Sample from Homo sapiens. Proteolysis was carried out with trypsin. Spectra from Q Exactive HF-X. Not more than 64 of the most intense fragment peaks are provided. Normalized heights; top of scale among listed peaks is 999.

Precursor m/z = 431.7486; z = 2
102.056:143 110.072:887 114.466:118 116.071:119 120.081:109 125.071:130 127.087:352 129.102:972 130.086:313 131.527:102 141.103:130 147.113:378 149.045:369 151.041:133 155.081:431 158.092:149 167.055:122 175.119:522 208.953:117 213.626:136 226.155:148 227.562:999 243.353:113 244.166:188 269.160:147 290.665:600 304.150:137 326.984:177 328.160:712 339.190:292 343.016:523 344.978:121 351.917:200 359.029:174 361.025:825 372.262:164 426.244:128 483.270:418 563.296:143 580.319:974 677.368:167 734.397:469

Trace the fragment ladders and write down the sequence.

Neutral precursor mass: 861.483 Da, from m/z 431.7486 at charge 2+.

y series, C-terminal end first, starting from the mass of water plus a proton (19.018):
y1 175.119: +156.101 = R
y 426.244: +251.125 = an unread stretch
y 483.270: +57.026 = G
y 580.319: +97.049 = P
y 677.368: +97.049 = P
y 734.397: +57.029 = G
What remains between the final y ion and the whole peptide (MH+)? 128.09 = K

Result: KGPPG<gap 251.125>R, incomplete where a mass is shown.

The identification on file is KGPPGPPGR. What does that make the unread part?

- PPG: calculated 251.127, observed 251.125
The whole peptide comes to 861.482 Da, against 861.483 measured.

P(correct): 99%
Peak assignments: y(1)-NH3 (158.092), y(1) (175.119), y(4)^2 (213.626), y(6)^2 (290.665), y(7)^2 (339.190), y(4) (426.244), y(5) (483.270), y(6)-NH3 (563.296), y(6) (580.319), y(7) (677.368), y(8) (734.397)